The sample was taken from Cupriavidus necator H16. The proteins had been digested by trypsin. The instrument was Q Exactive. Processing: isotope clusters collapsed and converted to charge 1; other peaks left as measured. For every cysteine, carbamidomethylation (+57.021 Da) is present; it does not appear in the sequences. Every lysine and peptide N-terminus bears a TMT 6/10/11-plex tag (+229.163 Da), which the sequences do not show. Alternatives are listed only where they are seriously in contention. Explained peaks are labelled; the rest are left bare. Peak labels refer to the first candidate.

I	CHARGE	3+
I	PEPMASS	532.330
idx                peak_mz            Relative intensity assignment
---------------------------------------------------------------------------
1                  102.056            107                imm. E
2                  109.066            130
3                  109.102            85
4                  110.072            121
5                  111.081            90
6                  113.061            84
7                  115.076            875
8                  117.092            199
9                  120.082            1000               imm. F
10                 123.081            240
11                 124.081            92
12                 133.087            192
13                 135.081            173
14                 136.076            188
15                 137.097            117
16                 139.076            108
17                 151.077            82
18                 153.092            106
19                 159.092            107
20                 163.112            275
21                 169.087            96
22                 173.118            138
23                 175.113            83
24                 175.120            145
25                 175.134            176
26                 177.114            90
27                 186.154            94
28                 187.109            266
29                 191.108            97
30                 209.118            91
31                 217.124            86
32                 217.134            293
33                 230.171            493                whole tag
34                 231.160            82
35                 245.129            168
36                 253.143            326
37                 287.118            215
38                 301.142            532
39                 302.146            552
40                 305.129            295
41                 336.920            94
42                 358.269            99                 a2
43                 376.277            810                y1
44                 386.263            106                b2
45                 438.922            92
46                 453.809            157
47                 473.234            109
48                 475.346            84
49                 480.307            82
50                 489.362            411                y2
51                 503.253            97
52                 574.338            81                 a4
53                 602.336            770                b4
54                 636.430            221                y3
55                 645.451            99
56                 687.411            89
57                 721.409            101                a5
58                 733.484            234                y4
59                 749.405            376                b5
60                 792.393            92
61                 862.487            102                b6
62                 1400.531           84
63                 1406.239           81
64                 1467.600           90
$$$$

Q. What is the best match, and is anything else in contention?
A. GVSEFLPFIK
Reliability: probable

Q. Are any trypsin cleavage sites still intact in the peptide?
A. No, none.

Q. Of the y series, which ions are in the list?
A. y1, y2, y3 and y4.

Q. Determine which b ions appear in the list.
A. b2, b4, b5 and b6.